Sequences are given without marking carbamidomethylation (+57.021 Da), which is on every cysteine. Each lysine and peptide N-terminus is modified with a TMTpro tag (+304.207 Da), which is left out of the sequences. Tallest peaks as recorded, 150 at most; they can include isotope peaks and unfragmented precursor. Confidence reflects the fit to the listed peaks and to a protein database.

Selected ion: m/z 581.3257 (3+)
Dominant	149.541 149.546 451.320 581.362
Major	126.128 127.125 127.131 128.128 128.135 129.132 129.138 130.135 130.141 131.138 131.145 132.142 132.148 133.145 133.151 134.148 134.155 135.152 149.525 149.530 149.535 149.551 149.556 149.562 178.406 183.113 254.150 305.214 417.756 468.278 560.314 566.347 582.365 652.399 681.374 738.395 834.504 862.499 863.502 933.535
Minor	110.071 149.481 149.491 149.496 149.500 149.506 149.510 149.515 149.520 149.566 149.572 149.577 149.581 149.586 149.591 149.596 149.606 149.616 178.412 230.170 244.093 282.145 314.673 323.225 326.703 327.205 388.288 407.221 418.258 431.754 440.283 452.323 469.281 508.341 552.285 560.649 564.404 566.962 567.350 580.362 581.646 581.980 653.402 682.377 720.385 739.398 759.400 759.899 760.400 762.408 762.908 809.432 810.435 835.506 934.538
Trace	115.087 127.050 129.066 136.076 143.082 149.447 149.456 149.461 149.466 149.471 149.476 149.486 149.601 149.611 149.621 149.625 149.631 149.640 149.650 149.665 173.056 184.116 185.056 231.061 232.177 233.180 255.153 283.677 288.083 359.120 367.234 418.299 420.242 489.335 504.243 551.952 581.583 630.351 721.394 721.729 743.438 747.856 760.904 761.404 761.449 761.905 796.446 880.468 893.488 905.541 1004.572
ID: YLAE[Dehydrated]VAAGDDK
Confidence: 90%
Other candidates: n/a
Calculated monoisotopic mass: 1740.9543 Da
Share of listed intensity explained: 51%
From protein: 14-3-3 protein zeta/delta (YWHAZ, P63104)
Protein positions: 128-138
Taxon: Homo sapiens
Precursor neutral mass: 1740.955 Da
Order not shown by the fragments: L2-A3, E4-V5
Assignments: y1 451.320 | b5 862.499 | y4 738.395 | b1 468.278 | b3 652.399 | y2 566.347 | reporter ion 132.148 | reporter ion 131.145 | reporter ion 128.135 | reporter ion 134.148 | reporter ion 129.132 | reporter ion 130.141 | reporter ion 132.142 | reporter ion 128.128 | reporter ion 133.151 | b6 933.535 | reporter ion 133.145 | reporter ion 131.138 | a5 834.504 | b5 isotope 863.502 | reporter ion 129.138 | reporter ion 134.155 | reporter ion 135.152 | reporter ion 127.131 | reporter ion 130.135 | reporter ion 127.125 | reporter ion 126.128 | y3 681.374 | cleaved tag 305.214 | b6 isotope 934.538 | y4 isotope 739.398 | y5 809.432 | b3 isotope 653.402 | a5 isotope 835.506 | y1 isotope 452.323 | y2 isotope 567.350 | a1 440.283 | y3 isotope 682.377 | int. AGD 244.093 | b1 isotope 469.281 | y4-H2O 720.385 | y5 isotope 810.435 | int. AE[Dehydrated]V 282.145 | b7 1004.572 | y6 880.468 | imm. Y 136.076 | a6 905.541 | int. AGDD 359.120 | y2 2+ 283.677 | int. GDD 288.083 | y4-H2O isotope 721.394

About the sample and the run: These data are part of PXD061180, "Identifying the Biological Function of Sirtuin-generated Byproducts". Sample species: Homo sapiens. Conditions of this sample: strain: HCT116; material: cell lysate; extract: soluble fraction after 48-58 °C heat gradient; multiplexed treatments: water control, O-acetyl-ADP-ribose, ADP-ribose, nicotinamide, NAD, AMP (1 mM each). For digestion, trypsin was used. Peptides were fragmented with HCD and the spectra were recorded on Orbitrap Fusion Lumos.